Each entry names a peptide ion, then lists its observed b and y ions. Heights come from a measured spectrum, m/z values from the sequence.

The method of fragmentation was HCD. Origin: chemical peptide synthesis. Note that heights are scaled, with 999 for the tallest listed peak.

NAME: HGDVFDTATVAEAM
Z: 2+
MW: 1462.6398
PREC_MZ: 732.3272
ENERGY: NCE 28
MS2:
(150.058 547) y1
(221.095 785) y2
(310.115 48) b3
(350.138 71) y3
(386.667 48) b7++
(409.183 71) b4
(421.175 166) y4
(422.185 119) b8++
(472.709 428) b9++
(520.244 48) y5
(522.243 523) b10++
(556.251 48) b5
(557.762 999) b11++
(622.283 119) b12++
(671.278 190) b6
(772.326 119) b7
(843.363 404) b8
(944.411 666) b9
(1043.479 666) b10
(1114.516 523) b11
(1243.559 428) b12
(1314.596 95) b13
//

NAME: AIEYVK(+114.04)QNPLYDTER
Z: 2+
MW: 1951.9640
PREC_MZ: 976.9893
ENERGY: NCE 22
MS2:
(175.119 130) y1
(185.128 70) b2
(304.162 60) y2
(314.171 170) b3
(405.209 240) y3
(477.234 310) b4
(520.236 430) y4
(576.303 380) b5
(683.299 350) y5
(689.341 170) y10++
(738.876 290) y11++
(796.384 60) y6
(818.441 340) b6
(820.407 779) y12++
(884.929 589) y13++
(893.436 999) y7
(941.471 50) y14++
(946.499 370) b7
(1007.479 859) y8
(1060.542 470) b8
(1135.538 629) y9
(1270.679 170) b10
(1377.676 619) y10
(1433.742 200) b11
(1476.744 150) y11
(1548.769 80) b12
(1639.807 80) y12
//

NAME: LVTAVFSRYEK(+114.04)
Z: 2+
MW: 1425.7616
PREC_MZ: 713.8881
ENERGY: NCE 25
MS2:
(213.160 260) b2
(261.156 340) y1
(314.207 90) b3
(385.245 260) b4
(484.313 160) b5
(521.769 110) y7++
(607.812 290) y9++
(657.346 230) y10++
(709.363 120) y4
(796.395 310) y5
(874.515 80) b8
(943.463 999) y6
(1037.578 110) b9
(1042.532 420) y7
(1113.569 220) y8
(1166.620 250) b10
(1214.616 490) y9
//